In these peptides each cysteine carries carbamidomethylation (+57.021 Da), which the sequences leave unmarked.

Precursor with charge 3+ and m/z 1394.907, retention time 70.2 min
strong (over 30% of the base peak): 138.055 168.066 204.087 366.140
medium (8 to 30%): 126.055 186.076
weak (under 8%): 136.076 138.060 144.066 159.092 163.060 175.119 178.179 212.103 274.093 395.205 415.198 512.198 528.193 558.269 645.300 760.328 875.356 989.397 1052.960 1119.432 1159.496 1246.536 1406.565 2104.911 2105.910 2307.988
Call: LDWLGNCSGLNDDSYGYR, glycosylated (about 2077 Da of glycan, composition uncertain), taking the precursor as the M+1 isotope peak
P(correct): 90%
Other contenders: none
Neutral mass: 4181.699 Da
Ion assignments: 136.076 (Y immonium); 138.055 (HexNAc fragment oxonium); 144.066 (HexNAc fragment oxonium); 159.092 (W immonium); 168.066 (HexNAc-2H2O oxonium); 175.119 (y1+); 186.076 (HexNAc-H2O oxonium); 204.087 (HexNAc oxonium); 366.140 (HexHexNAc oxonium); 395.205 (y3+); 415.198 (b3+); 512.198 (HexHexNAcFuc oxonium); 528.193 (Hex2HexNAc oxonium); 558.269 (y4+); 645.300 (y5+); 760.328 (y6+); 875.356 (y7+); 989.397 (y8+); 1052.960 (Y0++); 1159.496 (y10+); 1246.536 (y11+); 1406.565 (y12+); 2104.911 (Y0+); 2105.910 (Y0+ 13C); 2307.988 (Y1+)

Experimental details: Experimental condition: organism: Mus musculus; material: brain; treatment: hexosaminidase. The protease used was trypsin. Precursors were fragmented using HCD; instrument: Orbitrap Fusion Lumos.